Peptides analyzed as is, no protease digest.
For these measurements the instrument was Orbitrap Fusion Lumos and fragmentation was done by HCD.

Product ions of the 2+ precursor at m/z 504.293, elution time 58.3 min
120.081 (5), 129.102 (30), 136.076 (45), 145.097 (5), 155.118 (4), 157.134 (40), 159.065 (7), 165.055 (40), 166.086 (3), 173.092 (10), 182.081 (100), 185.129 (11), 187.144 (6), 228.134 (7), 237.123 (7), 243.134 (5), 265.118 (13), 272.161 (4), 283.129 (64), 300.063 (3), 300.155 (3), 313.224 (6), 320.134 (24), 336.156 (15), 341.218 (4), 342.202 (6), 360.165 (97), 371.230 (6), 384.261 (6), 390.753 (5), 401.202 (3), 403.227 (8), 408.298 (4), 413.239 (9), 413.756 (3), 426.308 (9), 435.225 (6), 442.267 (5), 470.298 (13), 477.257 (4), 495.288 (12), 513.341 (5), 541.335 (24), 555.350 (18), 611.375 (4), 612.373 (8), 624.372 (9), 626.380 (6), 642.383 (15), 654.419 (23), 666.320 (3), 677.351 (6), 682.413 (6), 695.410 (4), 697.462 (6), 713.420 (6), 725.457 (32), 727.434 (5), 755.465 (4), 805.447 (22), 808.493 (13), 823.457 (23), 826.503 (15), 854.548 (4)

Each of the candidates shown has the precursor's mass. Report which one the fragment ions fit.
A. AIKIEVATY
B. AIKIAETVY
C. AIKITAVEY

A fits best. Matching b and y ions: 11 for A, 9 for B and 8 for C.

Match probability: 0.99
Fragment ions:
- y1, 182.081
- y2, 283.129
- y7, 823.457
- b2, 185.129
- b3, 313.224
- b4, 426.308
- b5, 555.350
- b6, 654.419
- b7, 725.457
- b8, 826.503
- b8²⁺, 413.756
- y2-H2O, 265.118
- y3-H2O, 336.156
- y4-H2O, 435.225
- y6-H2O, 677.351
- y7-H2O, 805.447
- y7-H2O²⁺, 403.227
- b4-H2O, 408.298
- b8-H2O, 808.493
- a2, 157.134
- a7, 697.462
- prec-H2O²⁺, 495.288
- internal AT-CO, 145.097
- internal AT, 173.092
- internal IE, 243.134
- internal VAT, 272.161
- internal EVA, 300.155
- internal IEV, 342.202
- internal KIE, 371.230
- internal EVAT, 401.202
- internal IEVA, 413.239
- internal KIEV, 470.298
- immonium Y, 136.076